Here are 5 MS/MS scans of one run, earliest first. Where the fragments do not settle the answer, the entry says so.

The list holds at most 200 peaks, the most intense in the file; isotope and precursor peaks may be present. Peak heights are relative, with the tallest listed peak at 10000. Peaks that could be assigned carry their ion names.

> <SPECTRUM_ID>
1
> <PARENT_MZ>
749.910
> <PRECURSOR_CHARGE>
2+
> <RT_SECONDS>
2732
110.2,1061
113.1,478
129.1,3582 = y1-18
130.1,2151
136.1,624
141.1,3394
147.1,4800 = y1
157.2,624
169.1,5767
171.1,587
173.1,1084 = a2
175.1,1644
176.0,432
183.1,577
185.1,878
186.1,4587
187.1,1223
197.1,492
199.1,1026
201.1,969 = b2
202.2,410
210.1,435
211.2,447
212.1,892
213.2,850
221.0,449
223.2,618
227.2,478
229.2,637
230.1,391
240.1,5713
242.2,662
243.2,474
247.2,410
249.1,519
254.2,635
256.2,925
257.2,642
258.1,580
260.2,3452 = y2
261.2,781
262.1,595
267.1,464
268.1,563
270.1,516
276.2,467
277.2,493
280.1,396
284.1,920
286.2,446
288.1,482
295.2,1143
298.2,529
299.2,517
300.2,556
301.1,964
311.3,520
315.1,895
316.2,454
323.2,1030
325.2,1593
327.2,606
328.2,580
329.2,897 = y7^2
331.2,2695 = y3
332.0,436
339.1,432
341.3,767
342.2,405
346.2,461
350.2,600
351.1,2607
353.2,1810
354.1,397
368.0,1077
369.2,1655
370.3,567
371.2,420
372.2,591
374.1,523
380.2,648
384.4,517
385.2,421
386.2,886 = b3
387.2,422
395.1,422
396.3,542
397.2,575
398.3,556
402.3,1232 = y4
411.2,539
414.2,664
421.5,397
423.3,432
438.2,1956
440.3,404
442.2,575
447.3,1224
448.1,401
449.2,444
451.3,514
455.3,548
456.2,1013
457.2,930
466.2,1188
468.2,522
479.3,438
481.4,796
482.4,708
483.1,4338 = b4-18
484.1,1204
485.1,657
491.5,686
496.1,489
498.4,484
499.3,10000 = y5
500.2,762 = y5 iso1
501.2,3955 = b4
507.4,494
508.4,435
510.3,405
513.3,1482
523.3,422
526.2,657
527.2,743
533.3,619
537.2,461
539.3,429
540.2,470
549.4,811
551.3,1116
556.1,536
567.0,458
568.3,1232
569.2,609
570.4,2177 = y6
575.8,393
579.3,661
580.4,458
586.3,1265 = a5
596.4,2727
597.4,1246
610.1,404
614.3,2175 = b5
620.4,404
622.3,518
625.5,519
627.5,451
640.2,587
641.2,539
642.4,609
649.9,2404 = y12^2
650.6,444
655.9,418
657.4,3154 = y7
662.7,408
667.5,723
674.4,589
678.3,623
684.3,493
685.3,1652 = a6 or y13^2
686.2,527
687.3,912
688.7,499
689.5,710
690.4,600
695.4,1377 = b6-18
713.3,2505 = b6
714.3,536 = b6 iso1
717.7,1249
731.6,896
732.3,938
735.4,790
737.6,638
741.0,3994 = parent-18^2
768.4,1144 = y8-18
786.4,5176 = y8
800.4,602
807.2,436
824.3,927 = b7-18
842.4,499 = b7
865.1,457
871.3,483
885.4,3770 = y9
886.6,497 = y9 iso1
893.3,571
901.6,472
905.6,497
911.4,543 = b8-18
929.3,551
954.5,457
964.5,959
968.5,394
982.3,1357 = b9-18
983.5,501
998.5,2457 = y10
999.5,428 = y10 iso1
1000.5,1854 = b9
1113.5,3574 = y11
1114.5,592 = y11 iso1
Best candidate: EAK(+57.02)DLVESAPAALK
Certainty: 75%
Alternatives: -
Measured neutral mass: 1497.805 Da

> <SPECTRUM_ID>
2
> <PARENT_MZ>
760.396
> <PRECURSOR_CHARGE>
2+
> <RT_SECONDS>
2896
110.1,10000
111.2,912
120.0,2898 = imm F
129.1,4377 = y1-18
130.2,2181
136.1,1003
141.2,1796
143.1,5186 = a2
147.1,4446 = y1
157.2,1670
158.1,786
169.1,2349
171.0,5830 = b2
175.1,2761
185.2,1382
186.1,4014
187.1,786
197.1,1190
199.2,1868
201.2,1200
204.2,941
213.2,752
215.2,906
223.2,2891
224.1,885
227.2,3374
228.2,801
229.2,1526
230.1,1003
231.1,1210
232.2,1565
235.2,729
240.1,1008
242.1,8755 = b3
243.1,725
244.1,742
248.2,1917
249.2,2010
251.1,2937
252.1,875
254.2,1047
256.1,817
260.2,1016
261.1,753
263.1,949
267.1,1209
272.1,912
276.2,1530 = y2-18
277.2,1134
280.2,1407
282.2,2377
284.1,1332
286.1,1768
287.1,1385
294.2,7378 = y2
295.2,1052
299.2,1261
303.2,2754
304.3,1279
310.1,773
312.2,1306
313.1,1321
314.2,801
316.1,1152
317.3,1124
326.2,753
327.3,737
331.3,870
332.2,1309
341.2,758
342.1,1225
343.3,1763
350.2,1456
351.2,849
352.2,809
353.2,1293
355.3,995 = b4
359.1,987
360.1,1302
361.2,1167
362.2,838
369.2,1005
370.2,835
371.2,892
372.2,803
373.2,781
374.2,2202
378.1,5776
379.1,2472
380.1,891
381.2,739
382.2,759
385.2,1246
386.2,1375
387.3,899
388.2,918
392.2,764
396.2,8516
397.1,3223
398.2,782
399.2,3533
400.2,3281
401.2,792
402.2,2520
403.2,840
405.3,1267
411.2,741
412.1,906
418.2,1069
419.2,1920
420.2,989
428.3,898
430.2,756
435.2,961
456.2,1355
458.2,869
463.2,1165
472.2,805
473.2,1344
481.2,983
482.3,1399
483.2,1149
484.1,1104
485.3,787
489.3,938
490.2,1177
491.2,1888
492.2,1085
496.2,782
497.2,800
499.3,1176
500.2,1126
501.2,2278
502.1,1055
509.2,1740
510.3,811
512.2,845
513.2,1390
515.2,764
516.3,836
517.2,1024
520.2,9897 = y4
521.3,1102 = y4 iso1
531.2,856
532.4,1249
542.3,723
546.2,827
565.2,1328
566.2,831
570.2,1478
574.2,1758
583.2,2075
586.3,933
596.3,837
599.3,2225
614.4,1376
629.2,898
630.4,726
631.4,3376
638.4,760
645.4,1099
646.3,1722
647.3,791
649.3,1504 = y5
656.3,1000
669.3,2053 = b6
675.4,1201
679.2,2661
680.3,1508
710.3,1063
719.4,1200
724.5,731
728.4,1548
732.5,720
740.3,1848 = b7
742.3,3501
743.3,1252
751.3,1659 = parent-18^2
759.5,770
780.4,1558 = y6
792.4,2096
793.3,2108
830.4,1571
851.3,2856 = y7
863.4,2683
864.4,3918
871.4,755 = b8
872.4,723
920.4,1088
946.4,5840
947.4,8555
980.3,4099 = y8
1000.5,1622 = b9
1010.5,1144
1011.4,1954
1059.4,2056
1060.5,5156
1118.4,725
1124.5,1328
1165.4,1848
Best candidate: AVALK(+57.02)EAMEPEFK
Certainty: 75%
Alternatives: -
Measured neutral mass: 1518.777 Da

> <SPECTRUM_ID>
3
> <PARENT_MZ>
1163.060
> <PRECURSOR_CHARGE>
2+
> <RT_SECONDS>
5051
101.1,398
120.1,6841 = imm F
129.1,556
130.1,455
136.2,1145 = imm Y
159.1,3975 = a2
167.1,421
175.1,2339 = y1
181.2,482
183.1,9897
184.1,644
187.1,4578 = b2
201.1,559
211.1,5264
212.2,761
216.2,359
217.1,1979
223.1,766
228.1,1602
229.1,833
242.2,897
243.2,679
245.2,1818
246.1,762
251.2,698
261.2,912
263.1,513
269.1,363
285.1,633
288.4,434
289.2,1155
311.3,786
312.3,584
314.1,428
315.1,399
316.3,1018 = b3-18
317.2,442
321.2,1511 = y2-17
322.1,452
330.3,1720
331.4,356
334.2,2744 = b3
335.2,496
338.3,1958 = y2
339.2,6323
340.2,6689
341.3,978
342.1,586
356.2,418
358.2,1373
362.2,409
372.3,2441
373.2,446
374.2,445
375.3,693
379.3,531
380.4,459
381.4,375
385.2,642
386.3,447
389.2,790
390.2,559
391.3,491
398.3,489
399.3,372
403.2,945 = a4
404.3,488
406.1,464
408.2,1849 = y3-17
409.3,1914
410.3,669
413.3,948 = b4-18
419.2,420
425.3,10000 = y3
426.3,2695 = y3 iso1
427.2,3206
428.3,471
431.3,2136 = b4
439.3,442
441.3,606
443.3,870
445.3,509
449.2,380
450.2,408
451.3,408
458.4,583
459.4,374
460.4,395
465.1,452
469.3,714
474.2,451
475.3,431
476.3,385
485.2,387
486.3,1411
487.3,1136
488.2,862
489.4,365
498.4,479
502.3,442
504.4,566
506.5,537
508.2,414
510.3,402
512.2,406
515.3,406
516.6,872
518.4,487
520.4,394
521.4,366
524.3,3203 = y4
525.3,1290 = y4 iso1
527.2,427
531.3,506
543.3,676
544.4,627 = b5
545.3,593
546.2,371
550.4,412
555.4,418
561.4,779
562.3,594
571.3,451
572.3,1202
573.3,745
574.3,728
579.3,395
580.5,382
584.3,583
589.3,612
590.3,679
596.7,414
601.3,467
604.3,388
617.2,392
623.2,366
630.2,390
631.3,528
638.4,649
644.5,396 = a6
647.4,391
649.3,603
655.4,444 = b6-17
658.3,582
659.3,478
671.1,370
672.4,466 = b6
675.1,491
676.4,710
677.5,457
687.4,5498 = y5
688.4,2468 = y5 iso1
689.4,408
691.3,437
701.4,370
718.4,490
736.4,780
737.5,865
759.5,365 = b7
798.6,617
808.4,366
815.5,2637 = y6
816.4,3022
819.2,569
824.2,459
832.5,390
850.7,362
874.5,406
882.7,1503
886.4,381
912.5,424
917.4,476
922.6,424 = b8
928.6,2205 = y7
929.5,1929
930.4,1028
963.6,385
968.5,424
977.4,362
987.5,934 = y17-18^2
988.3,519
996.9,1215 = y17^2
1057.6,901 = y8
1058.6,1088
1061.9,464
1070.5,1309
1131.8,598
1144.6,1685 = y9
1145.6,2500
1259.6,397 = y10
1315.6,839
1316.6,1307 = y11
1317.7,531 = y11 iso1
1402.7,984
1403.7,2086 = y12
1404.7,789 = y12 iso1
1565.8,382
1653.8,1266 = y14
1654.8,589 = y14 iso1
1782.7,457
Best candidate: SVFPIQSYSGN(+0.98)SELQYVSYR
Certainty: 50%
Alternatives: SVFPIQSYSGNSELQ(+0.98)YVSYR (40%)
The peaks do not settle the modification site.
Measured neutral mass: 2324.105 Da

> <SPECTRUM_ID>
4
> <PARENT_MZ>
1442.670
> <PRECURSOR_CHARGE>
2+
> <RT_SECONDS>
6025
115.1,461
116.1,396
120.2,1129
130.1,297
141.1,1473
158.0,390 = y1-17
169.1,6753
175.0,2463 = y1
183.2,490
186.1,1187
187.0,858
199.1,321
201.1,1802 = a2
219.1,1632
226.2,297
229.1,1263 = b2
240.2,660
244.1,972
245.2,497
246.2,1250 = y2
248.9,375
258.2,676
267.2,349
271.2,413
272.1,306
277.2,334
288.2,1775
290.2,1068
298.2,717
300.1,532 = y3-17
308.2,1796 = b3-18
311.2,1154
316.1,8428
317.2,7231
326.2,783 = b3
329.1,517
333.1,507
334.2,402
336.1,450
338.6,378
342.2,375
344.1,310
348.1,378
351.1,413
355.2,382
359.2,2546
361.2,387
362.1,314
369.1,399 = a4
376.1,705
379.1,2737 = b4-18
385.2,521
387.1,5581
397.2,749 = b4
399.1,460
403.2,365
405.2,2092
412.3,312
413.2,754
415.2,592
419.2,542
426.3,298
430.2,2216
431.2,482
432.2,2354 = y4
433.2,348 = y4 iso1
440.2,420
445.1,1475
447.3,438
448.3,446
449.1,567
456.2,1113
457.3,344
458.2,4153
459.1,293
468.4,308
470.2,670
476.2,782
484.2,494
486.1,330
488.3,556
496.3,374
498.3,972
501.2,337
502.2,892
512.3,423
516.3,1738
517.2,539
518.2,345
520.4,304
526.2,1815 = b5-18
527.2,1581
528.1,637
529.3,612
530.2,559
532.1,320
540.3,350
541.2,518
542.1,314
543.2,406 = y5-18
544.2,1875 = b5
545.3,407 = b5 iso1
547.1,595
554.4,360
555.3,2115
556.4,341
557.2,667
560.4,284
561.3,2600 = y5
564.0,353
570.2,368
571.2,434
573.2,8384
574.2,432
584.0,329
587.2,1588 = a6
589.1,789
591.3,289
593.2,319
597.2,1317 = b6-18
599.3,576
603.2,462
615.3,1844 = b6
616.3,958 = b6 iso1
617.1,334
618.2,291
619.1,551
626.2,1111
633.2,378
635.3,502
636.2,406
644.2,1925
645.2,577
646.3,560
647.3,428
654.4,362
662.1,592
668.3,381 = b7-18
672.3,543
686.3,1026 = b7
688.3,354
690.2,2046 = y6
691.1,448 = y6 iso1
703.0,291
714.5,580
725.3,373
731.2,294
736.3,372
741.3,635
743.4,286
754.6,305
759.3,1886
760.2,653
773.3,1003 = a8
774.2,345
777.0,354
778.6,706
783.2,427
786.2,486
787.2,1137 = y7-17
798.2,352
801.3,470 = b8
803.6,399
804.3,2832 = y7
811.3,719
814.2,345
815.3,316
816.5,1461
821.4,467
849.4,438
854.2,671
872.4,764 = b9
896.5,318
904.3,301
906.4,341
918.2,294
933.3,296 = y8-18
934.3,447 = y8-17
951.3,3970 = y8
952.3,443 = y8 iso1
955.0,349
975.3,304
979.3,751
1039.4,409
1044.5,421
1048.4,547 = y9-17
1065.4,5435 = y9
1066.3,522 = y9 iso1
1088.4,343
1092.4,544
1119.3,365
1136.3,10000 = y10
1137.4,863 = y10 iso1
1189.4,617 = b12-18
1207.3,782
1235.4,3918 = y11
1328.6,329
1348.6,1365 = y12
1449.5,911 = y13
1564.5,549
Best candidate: EVPAFAADAN(+0.98)GYLDTLVANFNEEDAAR
Certainty: 95%
Alternatives: -
Modifications: deamidation on N10
Backbone bonds with an ion: 20 of 26
Measured neutral mass: 2883.325 Da

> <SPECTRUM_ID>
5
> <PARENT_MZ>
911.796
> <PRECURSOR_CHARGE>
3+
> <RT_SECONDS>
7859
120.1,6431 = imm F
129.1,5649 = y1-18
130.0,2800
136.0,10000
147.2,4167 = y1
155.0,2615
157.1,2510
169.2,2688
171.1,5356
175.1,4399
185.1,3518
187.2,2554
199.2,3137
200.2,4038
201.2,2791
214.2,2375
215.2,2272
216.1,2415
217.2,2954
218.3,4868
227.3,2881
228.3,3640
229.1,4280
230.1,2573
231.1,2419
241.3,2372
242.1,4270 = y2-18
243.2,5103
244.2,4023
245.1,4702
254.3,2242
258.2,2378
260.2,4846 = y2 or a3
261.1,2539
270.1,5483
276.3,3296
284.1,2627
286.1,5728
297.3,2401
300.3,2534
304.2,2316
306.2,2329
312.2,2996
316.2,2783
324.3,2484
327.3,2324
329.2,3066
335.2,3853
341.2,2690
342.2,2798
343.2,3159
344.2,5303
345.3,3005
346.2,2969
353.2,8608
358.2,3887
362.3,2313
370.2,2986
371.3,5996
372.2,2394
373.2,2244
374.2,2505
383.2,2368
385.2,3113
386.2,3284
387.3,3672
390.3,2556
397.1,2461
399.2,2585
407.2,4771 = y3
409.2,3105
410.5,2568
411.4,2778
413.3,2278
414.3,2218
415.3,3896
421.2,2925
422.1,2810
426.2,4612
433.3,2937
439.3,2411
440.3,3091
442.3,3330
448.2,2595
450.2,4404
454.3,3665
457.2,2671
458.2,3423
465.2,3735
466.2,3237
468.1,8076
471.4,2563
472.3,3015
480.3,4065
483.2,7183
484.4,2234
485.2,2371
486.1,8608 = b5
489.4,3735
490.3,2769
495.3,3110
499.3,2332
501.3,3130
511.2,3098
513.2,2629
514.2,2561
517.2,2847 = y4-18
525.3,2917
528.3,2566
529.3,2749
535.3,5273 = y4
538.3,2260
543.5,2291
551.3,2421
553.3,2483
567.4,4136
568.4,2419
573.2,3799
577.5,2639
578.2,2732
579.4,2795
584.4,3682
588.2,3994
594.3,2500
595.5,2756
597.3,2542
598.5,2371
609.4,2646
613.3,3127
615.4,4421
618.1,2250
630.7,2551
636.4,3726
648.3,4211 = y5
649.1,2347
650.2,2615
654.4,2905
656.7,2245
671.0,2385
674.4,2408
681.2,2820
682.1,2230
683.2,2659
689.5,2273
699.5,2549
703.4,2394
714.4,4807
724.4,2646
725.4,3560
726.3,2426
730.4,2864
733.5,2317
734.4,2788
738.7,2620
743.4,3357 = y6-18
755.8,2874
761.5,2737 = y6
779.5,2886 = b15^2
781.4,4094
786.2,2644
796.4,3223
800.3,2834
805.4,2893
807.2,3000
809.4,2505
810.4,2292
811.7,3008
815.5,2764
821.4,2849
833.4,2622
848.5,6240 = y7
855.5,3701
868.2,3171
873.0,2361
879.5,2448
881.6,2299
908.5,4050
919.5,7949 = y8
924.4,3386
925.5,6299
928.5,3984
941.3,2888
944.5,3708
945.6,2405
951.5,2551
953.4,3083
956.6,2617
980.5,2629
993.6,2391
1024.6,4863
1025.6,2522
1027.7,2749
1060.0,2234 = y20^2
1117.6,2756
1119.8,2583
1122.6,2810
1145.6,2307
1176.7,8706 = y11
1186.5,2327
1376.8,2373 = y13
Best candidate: EASTD(-18.01)EPGVNDLFTVGTVASILQM(+15.99)LK
Certainty: 30%
Alternatives: EAST(-18.01)DEPGVNDLFTVGTVASILQM(+15.99)LK (20%); EAS(-18.01)TDEPGVNDLFTVGTVASILQM(+15.99)LK (15%); E(-18.01)ASTDEPGVNDLFTVGTVASILQM(+15.99)LK (10%)
The peaks do not settle the modification site.
Measured neutral mass: 2732.366 Da

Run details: The sample originates from Salmonella phage SPN3US. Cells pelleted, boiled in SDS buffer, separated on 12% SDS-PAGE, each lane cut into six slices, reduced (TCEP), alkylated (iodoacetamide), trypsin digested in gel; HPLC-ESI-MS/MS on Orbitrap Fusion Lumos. Peptides were generated by digestion with trypsin. The mass spectrometer was Orbitrap Fusion Lumos. The fragment scans are low resolution (about ±0.5 m/z).